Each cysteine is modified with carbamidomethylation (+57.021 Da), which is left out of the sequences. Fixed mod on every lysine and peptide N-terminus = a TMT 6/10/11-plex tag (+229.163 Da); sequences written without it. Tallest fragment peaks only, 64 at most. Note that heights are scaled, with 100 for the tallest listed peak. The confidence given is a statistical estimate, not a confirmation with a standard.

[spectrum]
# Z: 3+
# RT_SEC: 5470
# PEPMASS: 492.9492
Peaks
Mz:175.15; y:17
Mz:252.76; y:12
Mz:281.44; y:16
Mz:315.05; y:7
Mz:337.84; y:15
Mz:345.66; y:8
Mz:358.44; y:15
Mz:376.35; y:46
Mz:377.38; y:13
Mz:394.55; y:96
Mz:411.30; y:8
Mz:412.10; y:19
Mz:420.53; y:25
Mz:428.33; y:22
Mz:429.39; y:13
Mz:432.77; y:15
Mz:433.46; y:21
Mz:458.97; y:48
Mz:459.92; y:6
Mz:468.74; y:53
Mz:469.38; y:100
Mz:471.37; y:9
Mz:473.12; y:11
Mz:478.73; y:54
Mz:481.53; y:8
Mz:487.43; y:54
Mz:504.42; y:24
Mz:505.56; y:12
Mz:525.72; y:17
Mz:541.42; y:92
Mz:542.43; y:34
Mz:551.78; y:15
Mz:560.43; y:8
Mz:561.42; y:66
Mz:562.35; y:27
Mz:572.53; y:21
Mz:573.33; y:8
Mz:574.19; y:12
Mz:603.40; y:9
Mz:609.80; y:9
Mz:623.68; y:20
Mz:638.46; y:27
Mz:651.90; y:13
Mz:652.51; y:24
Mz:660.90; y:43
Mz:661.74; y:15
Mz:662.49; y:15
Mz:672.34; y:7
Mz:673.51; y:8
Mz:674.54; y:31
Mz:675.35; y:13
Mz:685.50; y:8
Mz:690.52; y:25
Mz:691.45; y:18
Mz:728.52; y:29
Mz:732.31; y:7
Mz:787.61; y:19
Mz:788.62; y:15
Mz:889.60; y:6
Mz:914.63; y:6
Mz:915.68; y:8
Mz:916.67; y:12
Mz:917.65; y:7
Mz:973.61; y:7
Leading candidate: ESDELIGQK (fairly confident, 90%)
Modifications: only the fixed ones | Molecular formula: C58[13C]8H111N13[15N]2O22 | Monoisotopic mass: 1475.8237 Da | Bonds covered: 6 of 8 | Species: Mus musculus
Peak assignments: 252.76 [y_2++], 281.44 [y_3++ or b_3++], 337.84 [y_4++], 345.66 [b_4++], 376.35 [y_1+], 377.38 [y_1+ M+1], 394.55 [y_5++], 428.33 [b_2-H2O+], 458.97 [y_6++ or b_6++], 504.42 [y_2+], 561.42 [y_3+], 562.35 [y_3+ M+1], 672.34 [b_4-H2O+], 674.54 [y_4+], 675.35 [y_4+ M+1], 690.52 [b_4+], 787.61 [y_5+], 916.67 [y_6+], 917.65 [y_6+ M+1], 973.61 [b_7+]

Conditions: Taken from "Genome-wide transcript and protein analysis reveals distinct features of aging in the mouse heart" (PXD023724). In terms of species, the sample is from Mus musculus. Sample details: strain: Diversity Outbred; material: heart; mixed in run: 10 mice of ages 6, 12 and 18 months, both sexes. Digestion protease: trypsin. Tandem mass spectra were obtained on Orbitrap Fusion by means of CID fragmentation. Expect fragment mass errors of up to 0.5 m/z.